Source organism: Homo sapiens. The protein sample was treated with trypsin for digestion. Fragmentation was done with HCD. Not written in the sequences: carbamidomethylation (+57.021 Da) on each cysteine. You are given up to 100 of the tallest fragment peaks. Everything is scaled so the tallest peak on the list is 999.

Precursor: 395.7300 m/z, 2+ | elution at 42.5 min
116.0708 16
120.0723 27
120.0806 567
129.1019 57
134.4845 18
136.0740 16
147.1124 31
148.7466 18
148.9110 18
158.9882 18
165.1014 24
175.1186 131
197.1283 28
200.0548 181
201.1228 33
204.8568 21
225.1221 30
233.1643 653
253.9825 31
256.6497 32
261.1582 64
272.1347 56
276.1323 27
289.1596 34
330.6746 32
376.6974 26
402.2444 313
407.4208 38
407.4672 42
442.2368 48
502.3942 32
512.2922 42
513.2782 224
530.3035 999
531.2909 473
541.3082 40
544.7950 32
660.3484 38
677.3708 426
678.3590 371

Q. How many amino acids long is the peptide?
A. 6 residues long.

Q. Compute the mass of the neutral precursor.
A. Neutral mass = 2 × (m/z − 1.00728) = 789.445 Da.

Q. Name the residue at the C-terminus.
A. R (arginine).

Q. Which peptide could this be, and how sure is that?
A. LFQLNR
Confidence in the match: 0.99

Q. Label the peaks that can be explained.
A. 120.0806 is imm. F; 175.1186 is y1; 233.1643 is a2; 261.1582 is b2; 272.1347 is y2-NH3; 276.1323 is int. FQ; 289.1596 is y2; 330.6746 is y5-NH3 2+; 402.2444 is y3; 512.2922 is y4-H2O; 513.2782 is y4-NH3; 530.3035 is y4; 660.3484 is y5-NH3; 677.3708 is y5

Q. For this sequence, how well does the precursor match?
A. Using the theoretical m/z of 395.7321, one obtains an error of -5.4 ppm.

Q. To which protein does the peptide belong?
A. Spectrin beta chain, non-erythrocytic 1 (SPTBN1, Q01082), residues 1700 to 1705.

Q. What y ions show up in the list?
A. y1, y2, y3, y4 and y5.